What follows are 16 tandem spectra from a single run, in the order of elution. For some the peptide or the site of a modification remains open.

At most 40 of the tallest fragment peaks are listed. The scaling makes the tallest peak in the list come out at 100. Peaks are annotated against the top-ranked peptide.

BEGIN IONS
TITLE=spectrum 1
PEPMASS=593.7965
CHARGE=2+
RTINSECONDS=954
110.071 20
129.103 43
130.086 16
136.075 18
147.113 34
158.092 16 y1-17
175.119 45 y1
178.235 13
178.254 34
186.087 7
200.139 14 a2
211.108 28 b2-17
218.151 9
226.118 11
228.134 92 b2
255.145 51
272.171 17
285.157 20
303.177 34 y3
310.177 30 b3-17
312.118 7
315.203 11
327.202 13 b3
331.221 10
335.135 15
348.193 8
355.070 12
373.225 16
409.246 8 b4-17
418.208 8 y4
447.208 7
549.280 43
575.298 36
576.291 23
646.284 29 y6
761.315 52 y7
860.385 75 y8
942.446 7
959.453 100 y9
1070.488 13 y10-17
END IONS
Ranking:
* VQVVDNNN[+0.9840]GAR (0.98)
Mass error: +3.9 ppm; Bonds covered: 7 of 10; Order not shown by the fragments: V1-Q2, G9-A10

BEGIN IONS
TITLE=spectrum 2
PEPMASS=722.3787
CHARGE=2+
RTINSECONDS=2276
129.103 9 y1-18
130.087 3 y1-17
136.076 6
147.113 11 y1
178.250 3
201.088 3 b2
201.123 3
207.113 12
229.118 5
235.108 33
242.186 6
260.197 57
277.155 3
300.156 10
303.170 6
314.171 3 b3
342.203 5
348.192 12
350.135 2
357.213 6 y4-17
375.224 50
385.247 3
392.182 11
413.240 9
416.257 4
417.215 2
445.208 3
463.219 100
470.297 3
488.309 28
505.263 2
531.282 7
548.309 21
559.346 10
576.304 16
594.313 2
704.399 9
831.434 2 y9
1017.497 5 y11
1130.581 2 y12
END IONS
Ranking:
* AELIDAANNTGGAVK (0.80)

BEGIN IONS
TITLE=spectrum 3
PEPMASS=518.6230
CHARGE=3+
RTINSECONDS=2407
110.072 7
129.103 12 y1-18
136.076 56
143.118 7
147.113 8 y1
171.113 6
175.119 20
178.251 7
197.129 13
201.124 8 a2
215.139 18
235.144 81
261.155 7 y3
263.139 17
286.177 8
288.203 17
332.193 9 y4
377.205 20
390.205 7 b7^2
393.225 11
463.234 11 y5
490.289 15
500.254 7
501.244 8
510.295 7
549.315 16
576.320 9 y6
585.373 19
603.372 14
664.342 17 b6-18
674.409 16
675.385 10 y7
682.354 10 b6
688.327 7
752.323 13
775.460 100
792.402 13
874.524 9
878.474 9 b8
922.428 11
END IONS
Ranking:
* VEARPEPVVIMAGGK isolated at M+1 (0.98)
Bonds covered: 8 of 14; Order not shown by the fragments: V1-E6

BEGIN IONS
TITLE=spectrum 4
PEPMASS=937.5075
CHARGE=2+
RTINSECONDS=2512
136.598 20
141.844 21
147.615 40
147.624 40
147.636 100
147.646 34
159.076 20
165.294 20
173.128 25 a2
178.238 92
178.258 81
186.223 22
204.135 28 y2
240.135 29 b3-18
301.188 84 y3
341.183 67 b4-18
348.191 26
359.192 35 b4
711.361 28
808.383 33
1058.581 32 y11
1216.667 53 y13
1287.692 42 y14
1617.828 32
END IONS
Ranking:
* VTGTVQAGTTVNVTAATPGK isolated at M+1 (0.90)
Bonds covered: 6 of 19; Order not shown by the fragments: V1-T4, V5-Q6, G8-T9, T10-T17, G19-K20

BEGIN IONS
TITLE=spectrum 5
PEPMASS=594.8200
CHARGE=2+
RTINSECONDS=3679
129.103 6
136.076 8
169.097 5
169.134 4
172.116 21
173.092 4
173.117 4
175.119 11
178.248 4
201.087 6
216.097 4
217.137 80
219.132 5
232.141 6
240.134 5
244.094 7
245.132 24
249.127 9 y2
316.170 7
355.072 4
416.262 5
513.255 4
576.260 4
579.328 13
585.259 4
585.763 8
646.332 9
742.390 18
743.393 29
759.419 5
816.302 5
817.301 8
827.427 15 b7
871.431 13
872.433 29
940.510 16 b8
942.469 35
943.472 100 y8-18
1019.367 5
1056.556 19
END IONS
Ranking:
* VKENIDQLMV (0.45)

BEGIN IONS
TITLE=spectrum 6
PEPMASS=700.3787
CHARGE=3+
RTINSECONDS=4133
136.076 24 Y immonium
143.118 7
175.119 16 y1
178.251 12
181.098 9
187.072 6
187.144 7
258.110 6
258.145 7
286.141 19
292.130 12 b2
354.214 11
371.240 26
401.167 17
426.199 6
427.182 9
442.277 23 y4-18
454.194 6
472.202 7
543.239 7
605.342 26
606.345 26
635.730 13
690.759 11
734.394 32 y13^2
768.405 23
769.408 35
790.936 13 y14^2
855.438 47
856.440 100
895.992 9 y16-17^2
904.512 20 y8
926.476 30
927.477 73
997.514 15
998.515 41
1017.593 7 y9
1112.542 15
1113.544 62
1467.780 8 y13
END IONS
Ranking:
* YQQVIPTDHITTIEIATR (0.90)
Mass error: +4.0 ppm; Bonds covered: 6 of 17; Protein: Beta sliding clamp (Moth_0003, Q2RMJ6); Residues: 247-264; Order not shown by the fragments: Y1-Q2, Q3-V4, P6-H9, T11-T17

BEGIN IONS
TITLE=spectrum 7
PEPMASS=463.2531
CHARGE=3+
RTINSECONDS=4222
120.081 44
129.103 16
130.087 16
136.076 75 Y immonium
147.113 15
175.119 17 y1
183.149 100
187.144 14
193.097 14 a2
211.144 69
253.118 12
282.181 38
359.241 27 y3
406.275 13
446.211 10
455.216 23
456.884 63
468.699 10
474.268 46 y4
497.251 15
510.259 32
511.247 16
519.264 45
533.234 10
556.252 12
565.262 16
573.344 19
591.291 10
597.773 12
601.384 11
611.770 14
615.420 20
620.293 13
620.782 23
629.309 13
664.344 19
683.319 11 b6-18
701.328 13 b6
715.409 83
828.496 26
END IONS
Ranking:
* GYHLETLVDIAR isolated at M+1 (0.90)
Bonds covered: 4 of 11; Order not shown by the fragments: G1-T6, L7-V8, I10-A11

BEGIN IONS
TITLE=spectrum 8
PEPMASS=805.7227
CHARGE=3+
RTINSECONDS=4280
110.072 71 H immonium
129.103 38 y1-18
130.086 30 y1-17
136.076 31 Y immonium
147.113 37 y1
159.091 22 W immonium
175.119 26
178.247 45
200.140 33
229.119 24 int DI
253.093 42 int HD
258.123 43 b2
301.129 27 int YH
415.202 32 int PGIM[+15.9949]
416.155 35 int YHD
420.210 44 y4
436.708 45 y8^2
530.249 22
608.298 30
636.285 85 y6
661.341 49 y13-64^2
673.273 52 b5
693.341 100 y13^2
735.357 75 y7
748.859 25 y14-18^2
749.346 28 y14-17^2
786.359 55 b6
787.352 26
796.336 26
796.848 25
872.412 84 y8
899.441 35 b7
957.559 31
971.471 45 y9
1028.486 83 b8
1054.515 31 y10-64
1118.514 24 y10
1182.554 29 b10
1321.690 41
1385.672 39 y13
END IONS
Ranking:
* WAYHDILEPGIM[+15.9949]VHVSETGDK isolated at M+2 (0.99)
Bonds covered: 13 of 20; Order not shown by the fragments: W1-A2, Y3-D5, P9-G10, S16-E17, T18-D20

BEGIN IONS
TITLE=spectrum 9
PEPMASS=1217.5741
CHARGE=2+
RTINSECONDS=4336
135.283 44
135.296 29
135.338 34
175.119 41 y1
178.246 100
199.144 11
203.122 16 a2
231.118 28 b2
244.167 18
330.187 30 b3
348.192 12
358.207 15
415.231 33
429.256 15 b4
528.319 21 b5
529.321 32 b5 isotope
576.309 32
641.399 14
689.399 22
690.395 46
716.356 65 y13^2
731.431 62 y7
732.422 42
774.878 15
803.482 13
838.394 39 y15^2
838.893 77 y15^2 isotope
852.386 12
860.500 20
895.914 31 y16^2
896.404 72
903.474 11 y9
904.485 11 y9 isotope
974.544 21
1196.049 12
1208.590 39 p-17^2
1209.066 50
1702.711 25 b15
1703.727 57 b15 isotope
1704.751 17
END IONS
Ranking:
* MVVVVDDEDRENEGDLVMAAAR isolated at M+1 (0.90)
Bonds covered: 10 of 21; Order not shown by the fragments: M1-V2, E8-D9, R10-E13, G14-D15, L16-A21

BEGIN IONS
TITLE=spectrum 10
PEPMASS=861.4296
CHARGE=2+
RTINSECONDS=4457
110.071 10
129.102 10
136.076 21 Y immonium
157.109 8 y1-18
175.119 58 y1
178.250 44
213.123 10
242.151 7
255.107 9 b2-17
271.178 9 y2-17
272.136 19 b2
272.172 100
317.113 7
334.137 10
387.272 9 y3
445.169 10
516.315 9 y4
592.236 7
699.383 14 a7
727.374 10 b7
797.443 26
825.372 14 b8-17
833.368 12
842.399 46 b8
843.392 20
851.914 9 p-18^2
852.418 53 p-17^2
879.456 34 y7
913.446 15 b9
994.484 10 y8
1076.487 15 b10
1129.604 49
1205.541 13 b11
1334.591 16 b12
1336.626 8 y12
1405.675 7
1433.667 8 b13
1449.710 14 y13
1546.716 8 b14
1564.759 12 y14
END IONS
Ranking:
* RDLGGVEDAYEEVLR isolated at M+1 (0.99)
Bonds covered: 11 of 14; Order not shown by the fragments: G4-E7

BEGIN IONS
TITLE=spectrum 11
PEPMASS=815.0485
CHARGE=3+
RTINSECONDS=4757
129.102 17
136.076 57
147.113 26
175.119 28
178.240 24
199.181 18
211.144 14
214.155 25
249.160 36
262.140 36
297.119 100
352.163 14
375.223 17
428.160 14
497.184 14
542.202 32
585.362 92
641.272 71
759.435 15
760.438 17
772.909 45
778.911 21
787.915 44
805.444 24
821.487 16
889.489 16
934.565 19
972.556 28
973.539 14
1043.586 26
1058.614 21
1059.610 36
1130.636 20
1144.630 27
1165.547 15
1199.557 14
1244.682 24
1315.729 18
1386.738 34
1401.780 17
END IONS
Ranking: unknown

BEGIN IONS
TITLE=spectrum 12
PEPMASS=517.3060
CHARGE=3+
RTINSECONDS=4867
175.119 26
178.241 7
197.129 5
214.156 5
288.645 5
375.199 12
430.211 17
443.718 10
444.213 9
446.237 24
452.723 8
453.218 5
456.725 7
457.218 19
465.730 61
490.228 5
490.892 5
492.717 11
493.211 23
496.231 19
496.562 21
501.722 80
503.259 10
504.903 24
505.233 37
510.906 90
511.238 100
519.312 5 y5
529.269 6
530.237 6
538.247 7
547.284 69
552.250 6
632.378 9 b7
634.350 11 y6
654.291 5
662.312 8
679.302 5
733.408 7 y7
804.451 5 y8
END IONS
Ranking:
* LAPPPVGLAVDLGTTK isolated at M+1 (0.85)
Bonds covered: 5 of 15; Order not shown by the fragments: L1-G7, L12-K16

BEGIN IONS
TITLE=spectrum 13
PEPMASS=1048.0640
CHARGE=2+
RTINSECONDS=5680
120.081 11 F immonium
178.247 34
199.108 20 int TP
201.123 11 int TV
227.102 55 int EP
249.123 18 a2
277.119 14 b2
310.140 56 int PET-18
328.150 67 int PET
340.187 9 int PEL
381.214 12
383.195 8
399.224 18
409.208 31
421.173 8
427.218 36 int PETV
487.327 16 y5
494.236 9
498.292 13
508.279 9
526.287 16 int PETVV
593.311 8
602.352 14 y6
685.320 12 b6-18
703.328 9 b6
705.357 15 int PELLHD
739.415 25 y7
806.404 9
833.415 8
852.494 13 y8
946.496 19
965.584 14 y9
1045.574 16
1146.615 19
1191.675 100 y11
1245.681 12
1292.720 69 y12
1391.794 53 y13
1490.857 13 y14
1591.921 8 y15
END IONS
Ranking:
* FEPETVVTPELLHDAGLVK isolated at M+1 (0.99)
Bonds covered: 11 of 18; Order not shown by the fragments: F1-E2, P3-E4, P9-E10, A15-K19

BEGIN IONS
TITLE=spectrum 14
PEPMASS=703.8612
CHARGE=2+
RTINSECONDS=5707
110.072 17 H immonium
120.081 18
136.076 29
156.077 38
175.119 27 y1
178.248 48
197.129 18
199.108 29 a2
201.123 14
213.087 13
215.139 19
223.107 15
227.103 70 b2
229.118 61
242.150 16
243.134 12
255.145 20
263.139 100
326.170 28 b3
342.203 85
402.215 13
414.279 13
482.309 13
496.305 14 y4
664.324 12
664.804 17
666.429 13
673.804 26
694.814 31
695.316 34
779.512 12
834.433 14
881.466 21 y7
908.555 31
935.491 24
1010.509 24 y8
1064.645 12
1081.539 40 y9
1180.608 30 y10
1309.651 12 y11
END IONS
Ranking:
* PEVAEQQEHIAR (0.90)
Mass error: +9.1 ppm; Bonds covered: 7 of 11; Order not shown by the fragments: Q6-E8, H9-A11

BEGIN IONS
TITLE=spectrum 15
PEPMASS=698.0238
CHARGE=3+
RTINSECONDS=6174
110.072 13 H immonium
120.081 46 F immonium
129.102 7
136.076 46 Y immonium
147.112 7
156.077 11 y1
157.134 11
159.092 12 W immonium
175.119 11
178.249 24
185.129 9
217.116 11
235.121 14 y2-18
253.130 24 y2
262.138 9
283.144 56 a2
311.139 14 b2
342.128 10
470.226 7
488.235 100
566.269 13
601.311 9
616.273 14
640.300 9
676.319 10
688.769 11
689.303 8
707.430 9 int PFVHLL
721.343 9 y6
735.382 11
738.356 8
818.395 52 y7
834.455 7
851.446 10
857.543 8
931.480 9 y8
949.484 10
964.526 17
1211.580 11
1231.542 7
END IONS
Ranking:
* FYAGEPFVHLLPPGQWPH (0.90)
Mass error: +6.2 ppm; Bonds covered: 6 of 17; Order not shown by the fragments: F1-Y2, A3-L10, P13-W16

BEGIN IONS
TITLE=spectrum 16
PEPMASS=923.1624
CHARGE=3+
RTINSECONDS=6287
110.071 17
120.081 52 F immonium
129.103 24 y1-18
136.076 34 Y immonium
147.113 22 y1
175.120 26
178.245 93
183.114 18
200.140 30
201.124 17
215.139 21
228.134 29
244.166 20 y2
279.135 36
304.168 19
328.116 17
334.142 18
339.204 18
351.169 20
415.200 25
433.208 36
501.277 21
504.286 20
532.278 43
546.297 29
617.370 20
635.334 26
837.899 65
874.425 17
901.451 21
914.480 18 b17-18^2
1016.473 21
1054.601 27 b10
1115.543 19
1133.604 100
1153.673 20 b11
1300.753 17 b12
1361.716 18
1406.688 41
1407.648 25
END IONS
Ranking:
* LAALRPEVGFVFIGPDYYGGSSLLPK isolated at M+1 (0.60)

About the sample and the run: The sample originates from Moorella thermoacetica ATCC 39073. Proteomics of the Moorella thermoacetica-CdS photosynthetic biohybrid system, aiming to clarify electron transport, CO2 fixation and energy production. Recorded for this sample: strain: ATCC 39073. Protein cleavage by trypsin. Mass spectrometer Orbitrap Fusion Lumos, fragmentation HCD.